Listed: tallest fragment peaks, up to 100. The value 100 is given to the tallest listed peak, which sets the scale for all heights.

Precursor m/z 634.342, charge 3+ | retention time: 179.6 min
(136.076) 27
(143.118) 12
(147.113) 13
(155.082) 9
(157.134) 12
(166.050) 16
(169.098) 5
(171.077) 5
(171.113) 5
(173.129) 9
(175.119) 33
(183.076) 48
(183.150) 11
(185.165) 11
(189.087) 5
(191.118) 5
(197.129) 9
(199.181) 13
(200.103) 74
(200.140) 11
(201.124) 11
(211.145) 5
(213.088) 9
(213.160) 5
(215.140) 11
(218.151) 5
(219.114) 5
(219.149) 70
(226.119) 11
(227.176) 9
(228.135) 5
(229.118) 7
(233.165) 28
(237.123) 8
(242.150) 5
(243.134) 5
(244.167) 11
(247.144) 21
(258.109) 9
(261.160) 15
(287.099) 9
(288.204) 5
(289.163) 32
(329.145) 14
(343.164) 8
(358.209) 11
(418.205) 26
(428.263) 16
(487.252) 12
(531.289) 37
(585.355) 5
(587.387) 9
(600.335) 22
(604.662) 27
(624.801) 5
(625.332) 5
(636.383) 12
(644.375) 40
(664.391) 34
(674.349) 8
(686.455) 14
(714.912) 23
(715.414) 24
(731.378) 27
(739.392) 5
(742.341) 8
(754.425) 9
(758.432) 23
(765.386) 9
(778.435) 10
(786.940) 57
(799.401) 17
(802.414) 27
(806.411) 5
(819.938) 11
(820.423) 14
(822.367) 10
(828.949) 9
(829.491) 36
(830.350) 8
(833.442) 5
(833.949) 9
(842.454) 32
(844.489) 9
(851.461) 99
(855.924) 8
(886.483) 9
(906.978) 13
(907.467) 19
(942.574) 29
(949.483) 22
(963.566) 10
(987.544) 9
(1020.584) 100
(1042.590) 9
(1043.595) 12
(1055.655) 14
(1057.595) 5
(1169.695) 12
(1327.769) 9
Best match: AQEGSTGTNLLK[+57.0215]LLENR (0.90)
Modifications: carbamidomethylation on K12
Bonds covered: 14 of 16
Order taken from the database: A1-Q2, G7-T8
Peak labels: 171.077 (int ST-H2O); 175.119 (y1); 183.076 (b2-NH3); 189.087 (int ST); 199.181 (int LL-CO); 200.103 (b2); 200.140 (int NL-CO); 215.140 (int LE-CO); 227.176 (int LL); 228.135 (int NL); 243.134 (int LE); 258.109 (int QE); 289.163 (y2); 329.145 (b3); 418.205 (y3); 531.289 (y4); 585.355 (y9^2+); 644.375 (y5); 664.391 (y11^2+); 714.912 (y12^2+); 715.414 (y12^2+ iso1); 758.432 (y13^2+); 786.940 (y14^2+); 829.491 (y6); 842.454 (y15-H2O^2+); 851.461 (y15^2+); 906.978 (y16-NH3^2+); 942.574 (y7); 1055.655 (y8); 1169.695 (y9); 1327.769 (y11)

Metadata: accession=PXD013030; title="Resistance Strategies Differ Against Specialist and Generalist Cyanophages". Sample details: organism: Synechococcus; treatment: cyanophage infection. Enzyme: trypsin. How were the spectra acquired? On Q Exactive, using HCD.